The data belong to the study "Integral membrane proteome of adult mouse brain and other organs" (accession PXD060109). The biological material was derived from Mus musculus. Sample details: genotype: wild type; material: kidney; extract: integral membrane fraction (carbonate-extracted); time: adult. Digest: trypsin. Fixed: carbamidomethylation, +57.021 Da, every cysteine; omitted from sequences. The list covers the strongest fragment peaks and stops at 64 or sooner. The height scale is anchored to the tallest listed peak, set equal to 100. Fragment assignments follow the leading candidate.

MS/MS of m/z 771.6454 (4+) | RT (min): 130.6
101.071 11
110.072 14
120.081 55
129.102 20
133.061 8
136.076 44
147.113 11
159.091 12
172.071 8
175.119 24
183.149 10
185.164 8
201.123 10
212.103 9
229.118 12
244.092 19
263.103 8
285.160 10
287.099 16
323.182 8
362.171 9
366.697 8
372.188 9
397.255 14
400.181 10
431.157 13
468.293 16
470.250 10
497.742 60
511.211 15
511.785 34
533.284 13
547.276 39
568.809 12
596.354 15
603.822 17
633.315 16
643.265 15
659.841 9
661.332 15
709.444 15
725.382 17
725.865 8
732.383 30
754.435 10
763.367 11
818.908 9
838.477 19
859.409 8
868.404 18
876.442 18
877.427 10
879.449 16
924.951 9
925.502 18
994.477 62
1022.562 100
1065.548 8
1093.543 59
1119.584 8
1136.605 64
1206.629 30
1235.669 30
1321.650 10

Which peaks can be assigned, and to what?
147.11 = y1 +K, 397.26 = y3 +HL, 468.29 = y4 +A, 596.35 = y5 +Q, 838.48 = y7 +EI, 925.50 = y8 +S, 1022.56 = y9 +P, 511.79 = y9++, 1136.61 = y10 +N, 568.81 = y10++, 1235.67 = y11 +V, 323.18 = b3 +KGH, 470.25 = b4 +F, 633.32 = b5 +Y, 732.38 = b6 +V, 366.70 = b6++, 879.45 = b7 +F, 994.48 = b8 +D, 497.74 = b8++, 1093.54 = b9 +V, 547.28 = b9++, 1206.63 = b10 +L, 603.82 = b10++, 1321.65 = b11 +D, 661.33 = b11++, 868.40 = b15++, 924.95 = b16++ +I, 129.10 = y1-H2O, 1119.58 = y10-NH3, 859.41 = b15-H2O++, 1065.55 = a9, 172.07 = int GN, 201.12 = int LD-CO, 212.10 = int NP, 229.12 = int LD, 244.09 = int DQ, 263.10 = int FD, 287.10 = int DGN, 362.17 = int VFD, 400.18 = int DGNI, 101.07 = Imm-Q, 110.07 = Imm-H, 120.08 = Imm-F, 136.08 = Imm-Y

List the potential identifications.
KGHFYVFDVLDQDGNIVNPSEIQAHLK
ID confidence: 0.99
Lower-ranked matches: nothing close

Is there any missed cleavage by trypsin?
Yes, 1; the enzyme did not cut after K1.

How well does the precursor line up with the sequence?
Theory gives m/z 771.6451; the error is then +0.4 ppm.

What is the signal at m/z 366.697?
The ion observed at m/z 366.697 is b6++. It represents the first 6 residues (KGHFYV), charge 2+.

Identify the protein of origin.
Carnitine O-palmitoyltransferase 2, mitochondrial (Cpt2, P52825), residues 248 to 274.